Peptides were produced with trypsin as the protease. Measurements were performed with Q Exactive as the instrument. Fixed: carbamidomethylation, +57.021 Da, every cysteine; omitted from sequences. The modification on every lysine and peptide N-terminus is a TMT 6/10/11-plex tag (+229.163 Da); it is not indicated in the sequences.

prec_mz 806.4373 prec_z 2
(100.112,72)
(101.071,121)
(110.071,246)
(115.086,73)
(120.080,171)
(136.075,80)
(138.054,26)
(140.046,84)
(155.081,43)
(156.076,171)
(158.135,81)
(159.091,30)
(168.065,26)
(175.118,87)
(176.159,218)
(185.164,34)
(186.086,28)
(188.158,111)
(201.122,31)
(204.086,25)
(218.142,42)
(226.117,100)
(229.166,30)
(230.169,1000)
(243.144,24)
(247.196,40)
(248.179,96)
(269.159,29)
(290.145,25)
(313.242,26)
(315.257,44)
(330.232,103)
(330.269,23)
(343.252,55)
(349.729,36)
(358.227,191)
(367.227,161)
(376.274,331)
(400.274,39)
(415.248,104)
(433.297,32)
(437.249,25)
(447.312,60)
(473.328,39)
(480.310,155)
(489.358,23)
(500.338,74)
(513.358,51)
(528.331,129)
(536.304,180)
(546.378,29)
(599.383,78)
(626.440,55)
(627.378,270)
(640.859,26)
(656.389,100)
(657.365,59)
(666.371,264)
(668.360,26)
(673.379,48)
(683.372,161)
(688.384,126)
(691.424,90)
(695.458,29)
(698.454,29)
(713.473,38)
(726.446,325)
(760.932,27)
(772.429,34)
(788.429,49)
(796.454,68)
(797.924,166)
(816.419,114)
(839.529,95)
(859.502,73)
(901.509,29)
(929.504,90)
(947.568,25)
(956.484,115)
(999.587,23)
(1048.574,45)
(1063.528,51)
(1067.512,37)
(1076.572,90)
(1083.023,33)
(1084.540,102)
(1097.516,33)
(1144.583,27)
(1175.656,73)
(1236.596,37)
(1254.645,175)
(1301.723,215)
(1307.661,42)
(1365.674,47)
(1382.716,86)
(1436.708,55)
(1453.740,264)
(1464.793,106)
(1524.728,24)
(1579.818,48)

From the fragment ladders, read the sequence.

Precursor (2+) at m/z 806.4373: neutral mass 1610.860 Da.

In the y series, reading runs from the C-terminus and begins at water plus a proton (19.018):
y1 376.274: +357.256 = K(+229.16)
y2 536.304: +160.030 = C(+57.02)
y3 683.372: +147.068 = F
y4 796.454: +113.082 = L/I
y5 956.484: +160.030 = C(+57.02)
y6 1084.540: +128.056 = Q
y8 1254.645: +170.105 = possibly A + V, or G + L/I
Mass difference, last y ion to MH+: 357.22 = Q with the terminal +229.16

Stepping through the b ions from the N-terminus, beginning from a proton (1.007):
b1 358.227: +357.220 = Q with the terminal +229.16
b2 415.248: +57.021 = G
b3 528.331: +113.083 = L/I
b4 656.389: +128.058 = Q
b5 816.419: +160.030 = C(+57.02)
b6 929.504: +113.085 = L/I
b7 1076.572: +147.068 = F
b8 1236.596: +160.024 = C(+57.02)
Spacing between the final b ion and MH+ minus water: 357.26 = K(+229.16)

The spectrum matches QGLQCLFCK, whose calculated mass is 1610.868 Da. The steps do not tell L from I, so the letters chosen there are not shown by the ladders.

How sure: confident
Explained peaks: 376.27 y1; 536.30 y2; 683.37 y3; 796.45 y4; 956.48 y5; 1084.54 y6; 1254.65 y8; 358.23 b1; 415.25 b2; 528.33 b3; 656.39 b4; 816.42 b5; 929.50 b6; 1076.57 b7; 1236.60 b8; 1067.51 y6-NH3; 330.23 a1; 500.34 a3; 788.43 a5; 901.51 a6; 1048.57 a7; 797.92 prec-NH3++; 101.07 Q immonium; 120.08 F immonium; 230.17 intact tag